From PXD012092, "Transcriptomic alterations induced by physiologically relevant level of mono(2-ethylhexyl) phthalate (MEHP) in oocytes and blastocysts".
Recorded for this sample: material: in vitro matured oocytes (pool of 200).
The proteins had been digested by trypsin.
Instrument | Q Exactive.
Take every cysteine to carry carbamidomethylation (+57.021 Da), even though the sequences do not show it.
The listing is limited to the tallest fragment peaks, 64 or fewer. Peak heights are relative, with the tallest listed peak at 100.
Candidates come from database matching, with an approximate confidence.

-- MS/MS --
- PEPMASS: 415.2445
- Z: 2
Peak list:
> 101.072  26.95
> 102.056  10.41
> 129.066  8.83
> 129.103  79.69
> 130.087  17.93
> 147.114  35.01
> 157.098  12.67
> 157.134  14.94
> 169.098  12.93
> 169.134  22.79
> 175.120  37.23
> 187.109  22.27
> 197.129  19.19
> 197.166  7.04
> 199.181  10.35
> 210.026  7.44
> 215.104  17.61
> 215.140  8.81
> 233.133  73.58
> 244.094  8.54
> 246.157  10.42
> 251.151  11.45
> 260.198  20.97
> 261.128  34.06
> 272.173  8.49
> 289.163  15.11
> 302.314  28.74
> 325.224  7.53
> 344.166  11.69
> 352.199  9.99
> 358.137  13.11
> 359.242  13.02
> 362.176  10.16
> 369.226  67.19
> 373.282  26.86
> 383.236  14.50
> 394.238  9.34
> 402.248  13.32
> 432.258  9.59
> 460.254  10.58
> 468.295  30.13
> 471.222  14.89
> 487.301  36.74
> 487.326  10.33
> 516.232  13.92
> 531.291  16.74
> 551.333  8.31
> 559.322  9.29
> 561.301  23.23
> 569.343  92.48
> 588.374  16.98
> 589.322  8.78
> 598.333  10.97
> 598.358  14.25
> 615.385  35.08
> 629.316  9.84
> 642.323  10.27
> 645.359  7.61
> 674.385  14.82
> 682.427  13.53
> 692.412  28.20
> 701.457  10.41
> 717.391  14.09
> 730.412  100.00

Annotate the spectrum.
immonium Q 101.07 | y(1)-H2O+ 129.10 | y(1)-NH3+ 130.09 | y(1)+ 147.11 | a(2)+ 187.11 | b(2)+ 215.10 | y(2)+ 260.20 | internal-DQN 358.14 | y(3)+ 373.28 | internal-DQNL 471.22 | y(4)+ 487.33 | y(5)-NH3+ 598.36 | y(5)+ 615.39 | y(6)+ 730.41

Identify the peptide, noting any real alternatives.
VDQNLLK 99%

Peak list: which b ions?
b2.

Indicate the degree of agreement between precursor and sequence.
The theoretical m/z is 415.2425, which gives an error of +4.7 ppm.

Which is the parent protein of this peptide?
Thimet oligopeptidase (THOP1, Q1JPJ8), residues 351 to 357.

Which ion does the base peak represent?
What appears at m/z 730.412 is y(6)+, namely the last 6 residues (DQNLLK), charge 1+.